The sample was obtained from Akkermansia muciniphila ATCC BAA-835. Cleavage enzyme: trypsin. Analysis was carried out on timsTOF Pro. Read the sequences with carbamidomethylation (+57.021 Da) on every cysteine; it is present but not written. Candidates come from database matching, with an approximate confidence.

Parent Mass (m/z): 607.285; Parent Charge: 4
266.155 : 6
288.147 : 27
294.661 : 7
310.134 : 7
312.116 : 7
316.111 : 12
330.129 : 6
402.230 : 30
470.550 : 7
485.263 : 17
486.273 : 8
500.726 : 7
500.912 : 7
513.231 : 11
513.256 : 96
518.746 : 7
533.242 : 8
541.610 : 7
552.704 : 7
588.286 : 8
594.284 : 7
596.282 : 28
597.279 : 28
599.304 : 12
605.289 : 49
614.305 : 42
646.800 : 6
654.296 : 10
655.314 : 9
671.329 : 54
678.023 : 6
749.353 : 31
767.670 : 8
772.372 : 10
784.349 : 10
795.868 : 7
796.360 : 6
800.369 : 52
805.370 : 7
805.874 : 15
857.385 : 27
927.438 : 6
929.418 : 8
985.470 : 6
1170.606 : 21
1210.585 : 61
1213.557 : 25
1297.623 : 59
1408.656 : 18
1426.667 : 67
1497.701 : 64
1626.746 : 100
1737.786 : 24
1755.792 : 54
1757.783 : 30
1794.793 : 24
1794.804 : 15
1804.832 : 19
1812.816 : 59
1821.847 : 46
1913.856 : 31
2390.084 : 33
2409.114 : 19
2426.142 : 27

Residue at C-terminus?
Lysine, symbol K.

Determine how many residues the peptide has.
21 amino acid residues.

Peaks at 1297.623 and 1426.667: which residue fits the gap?
Between the peaks lies a gap of 129.044, matching glutamate (E), for which the residue mass is 129.043.

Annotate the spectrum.
- 857.385: y7
- 985.470: y8
- 1210.585: y10
- 1297.623: y11
- 1426.667: y12
- 1497.701: y13
- 749.353: y13++
- 1755.792: y15
- 1812.816: y16
- 1913.856: y17
- 288.147: b2
- 513.256: b4
- 614.305: b5
- 671.329: b6
- 800.369: b7
- 929.418: b8
- 500.726: b9++
- 1626.746: b15
- 1408.656: y12-H2O
- 1737.786: y15-H2O
- 1794.804: y16-H2O
- 597.279: b5-NH3
- 654.296: b6-NH3
- 805.370: b15-NH3++
- 485.263: a4
- 772.372: a7
- 1213.557: p++
- 312.116: int(EEA-H2O)
- 316.111: int(GEE)
- 330.129: int(EEA)
- 513.231: int(PQTGE)

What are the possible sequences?
RMPQTGEEAESPQKGDSWQHK, very high